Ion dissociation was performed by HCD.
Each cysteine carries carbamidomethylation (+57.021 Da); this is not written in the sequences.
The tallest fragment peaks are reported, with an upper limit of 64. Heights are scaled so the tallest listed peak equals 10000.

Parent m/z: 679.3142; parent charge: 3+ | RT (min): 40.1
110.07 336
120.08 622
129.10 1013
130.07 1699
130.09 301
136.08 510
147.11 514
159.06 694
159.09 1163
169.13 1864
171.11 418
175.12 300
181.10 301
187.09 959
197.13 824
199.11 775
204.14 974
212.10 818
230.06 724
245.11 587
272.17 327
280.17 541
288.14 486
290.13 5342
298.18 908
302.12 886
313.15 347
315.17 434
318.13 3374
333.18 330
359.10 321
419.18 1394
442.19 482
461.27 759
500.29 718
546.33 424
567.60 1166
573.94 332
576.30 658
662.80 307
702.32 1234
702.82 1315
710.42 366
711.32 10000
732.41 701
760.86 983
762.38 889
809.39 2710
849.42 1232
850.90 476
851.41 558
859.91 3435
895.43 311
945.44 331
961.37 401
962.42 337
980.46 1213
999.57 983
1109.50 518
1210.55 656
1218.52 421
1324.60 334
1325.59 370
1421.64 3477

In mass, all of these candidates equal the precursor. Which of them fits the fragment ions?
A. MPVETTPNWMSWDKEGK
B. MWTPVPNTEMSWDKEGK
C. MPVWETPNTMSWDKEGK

B; MWTPVPNTEMSWDKEGK.

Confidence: 99%
Fragment assignments: 147.11 -> y(1); 204.14 -> y(2); 333.18 -> y(3); 461.27 -> y(4); 576.30 -> y(5); 762.38 -> y(6); 849.42 -> y(7); 980.46 -> y(8); 1109.50 -> y(9); 1210.55 -> y(10); 1324.60 -> y(11); 662.80 -> y(11)^2; 1421.64 -> y(12); 711.32 -> y(12)^2; 760.86 -> y(13)^2; 809.39 -> y(14)^2; 859.91 -> y(15)^2; 318.13 -> b(2); 419.18 -> b(3); 129.10 -> y(1)-18; 130.09 -> y(1)-17; 315.17 -> y(3)-18; 702.32 -> y(12)-18^2; 702.82 -> y(12)-17^2; 850.90 -> y(15)-18^2; 290.13 -> a(2); 169.13 -> PV-28 internal; 171.11 -> TP-28 internal; 181.10 -> TP-18 internal; 197.13 -> PV internal; 199.11 -> TP internal; 212.10 -> PN internal; 280.17 -> TPV-18 internal; 288.14 -> WT internal; 298.18 -> TPV internal; 302.12 -> WD internal; 313.15 -> PNT internal; 442.19 -> PNTE internal; 159.09 -> immonium W; 851.41 -> y(15)-18^2 isotope; 1325.59 -> y(11) isotope